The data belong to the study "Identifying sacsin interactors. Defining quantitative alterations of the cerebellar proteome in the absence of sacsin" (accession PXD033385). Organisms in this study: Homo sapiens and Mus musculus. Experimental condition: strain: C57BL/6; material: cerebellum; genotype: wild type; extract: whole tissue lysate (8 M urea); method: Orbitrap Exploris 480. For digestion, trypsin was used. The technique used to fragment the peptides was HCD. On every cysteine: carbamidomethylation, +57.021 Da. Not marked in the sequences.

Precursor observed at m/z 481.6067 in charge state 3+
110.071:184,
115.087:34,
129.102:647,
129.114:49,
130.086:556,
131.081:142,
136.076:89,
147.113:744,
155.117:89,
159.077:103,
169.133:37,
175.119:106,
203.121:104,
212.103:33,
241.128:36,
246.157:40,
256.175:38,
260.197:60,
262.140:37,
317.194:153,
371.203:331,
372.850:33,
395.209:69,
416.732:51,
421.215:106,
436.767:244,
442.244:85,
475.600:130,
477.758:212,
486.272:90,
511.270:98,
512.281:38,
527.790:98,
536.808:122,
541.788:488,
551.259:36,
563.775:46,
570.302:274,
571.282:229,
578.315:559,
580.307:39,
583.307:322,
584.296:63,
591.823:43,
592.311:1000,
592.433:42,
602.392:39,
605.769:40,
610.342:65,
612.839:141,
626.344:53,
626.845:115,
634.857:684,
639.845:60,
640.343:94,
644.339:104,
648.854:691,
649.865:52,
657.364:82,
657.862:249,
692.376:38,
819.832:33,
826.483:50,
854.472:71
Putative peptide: RVDAENRLQTLK [firm]
Mods: none; Formula: C60H107N21O20; Calculated mass: 1441.8001 Da; Precursor error: -1.3 ppm; Explained intensity: 58%; Backbone bonds with an ion: 9 of 11; Source protein: Prelamin-A/C (Lmna, P48678); Residues: 190-201
Peak assignments:
  147.113 y1+
  260.197 y2+
  436.767 y7++
  536.808 y9++
  256.175 b2+
  371.203 b3+
  442.244 b4+
  571.282 b5+
  421.215 b7++
  477.758 b8++
  541.788 b9++
  592.311 b10++
  648.854 b11++
  129.102 y1-H2O+
  130.086 y1-NH3+
  583.307 b10-H2O++
  639.845 b11-H2O++
  640.343 b11-NH3++
  129.114 a1+
  475.600 precursor-H2O+++